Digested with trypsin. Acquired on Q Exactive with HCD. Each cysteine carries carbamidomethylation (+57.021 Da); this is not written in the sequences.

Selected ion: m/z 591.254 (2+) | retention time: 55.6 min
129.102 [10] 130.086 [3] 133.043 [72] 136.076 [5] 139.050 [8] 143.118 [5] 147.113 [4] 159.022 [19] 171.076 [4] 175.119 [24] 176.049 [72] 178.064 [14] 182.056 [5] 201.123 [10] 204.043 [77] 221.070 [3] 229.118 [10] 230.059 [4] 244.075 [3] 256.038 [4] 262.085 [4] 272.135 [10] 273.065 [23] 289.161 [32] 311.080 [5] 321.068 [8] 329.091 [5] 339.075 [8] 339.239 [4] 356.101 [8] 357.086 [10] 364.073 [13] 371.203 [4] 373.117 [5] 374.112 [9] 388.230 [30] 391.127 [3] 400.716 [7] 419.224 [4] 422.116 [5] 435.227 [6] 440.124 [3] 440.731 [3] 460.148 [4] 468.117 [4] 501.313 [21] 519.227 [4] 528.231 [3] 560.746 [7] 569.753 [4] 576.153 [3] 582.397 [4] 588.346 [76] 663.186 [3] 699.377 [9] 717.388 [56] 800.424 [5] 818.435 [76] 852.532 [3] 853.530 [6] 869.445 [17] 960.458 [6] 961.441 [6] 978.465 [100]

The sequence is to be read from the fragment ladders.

Precursor at m/z 591.254 and 2+, hence neutral mass 1180.493 Da.

The y ions, taken from the C-terminus, build up from water plus a proton (19.018):
y1 175.119: +156.101 = R
y2 289.161: +114.042 = N
y3 388.230: +99.069 = V
y4 501.313: +113.083 = L/I
y5 588.346: +87.033 = S
y6 717.388: +129.042 = E
y7 818.435: +101.047 = T
y8 978.465: +160.030 = C(+57.02)
From the last y ion to the whole peptide (MH+): 203.04 = C(+57.02) with the terminal +43.01

Stepping through the b ions from the N-terminus, beginning from a proton (1.007):
b1 204.043: +203.036 = C(+57.02) with the terminal +43.01
b2 364.073: +160.030 = C(+57.02)

The peptide assignment is (+43.01)-CCTESLVNR, for which the calculated mass is 1180.496 Da. These steps cannot tell L from I.

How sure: 90%
Fragment ions:
Imm-C(cam): 133.04
y1: 175.12
a1: 176.05
internal SL: 201.12
b1: 204.04
internal CT-H2O: 244.08
internal CT: 262.09
y2-NH3: 272.14
y2: 289.16
b2: 364.07
y3-NH3: 371.20
internal CTE-H2O: 373.12
y3: 388.23
internal CTE: 391.13
y7-H2O^2+: 400.72
y4: 501.31
b4-H2O: 576.15
y5: 588.35
b5-H2O: 663.19
y6-H2O: 699.38
y6: 717.39
y7-H2O: 800.42
y7: 818.44
y8-H2O: 960.46
y8-NH3: 961.44
y8: 978.47